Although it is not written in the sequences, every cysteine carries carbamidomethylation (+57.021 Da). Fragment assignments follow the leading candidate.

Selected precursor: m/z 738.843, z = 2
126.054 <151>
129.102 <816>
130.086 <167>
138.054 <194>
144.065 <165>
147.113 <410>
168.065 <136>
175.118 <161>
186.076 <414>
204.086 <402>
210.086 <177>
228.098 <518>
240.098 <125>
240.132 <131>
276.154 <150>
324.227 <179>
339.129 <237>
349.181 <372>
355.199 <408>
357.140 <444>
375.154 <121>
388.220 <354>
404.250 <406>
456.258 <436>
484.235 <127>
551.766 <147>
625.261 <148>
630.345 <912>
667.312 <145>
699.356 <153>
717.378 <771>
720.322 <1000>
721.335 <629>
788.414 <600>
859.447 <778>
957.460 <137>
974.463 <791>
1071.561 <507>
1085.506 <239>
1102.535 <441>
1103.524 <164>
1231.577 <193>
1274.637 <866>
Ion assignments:
ion	m/z
y1 +K	147.113
y2 +E	276.154
y3 +K	404.250
y5 +PE	630.345
y6 +S	717.378
y7 +A	788.414
y8 +A	859.447
y10 +QD	1102.535
y10²⁺	551.766
y11 +E	1231.577
b4	375.154
y1-H2O	129.102
y1-NH3	130.086
y6-H2O	699.356
y9-NH3	957.460
y10-NH3	1085.506
b3-H2O	228.098
b4-H2O	357.140
internal PEK	355.199
Peptide: GSTEQDAASPEKEK (firm)
Formula: C59H97N17O27
Cleavages seen: 9 of 13
Observed mass: 1475.671 Da

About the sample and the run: The study's record names Macaca mulatta and Rattus norvegicus. Sample conditions: material: dorsolateral prefrontal cortex; time: 28.6 years of age; age group: aged; extract: heat-stable fraction, total lysate (unenriched). The protease used was trypsin. MS/MS acquired on Q Exactive.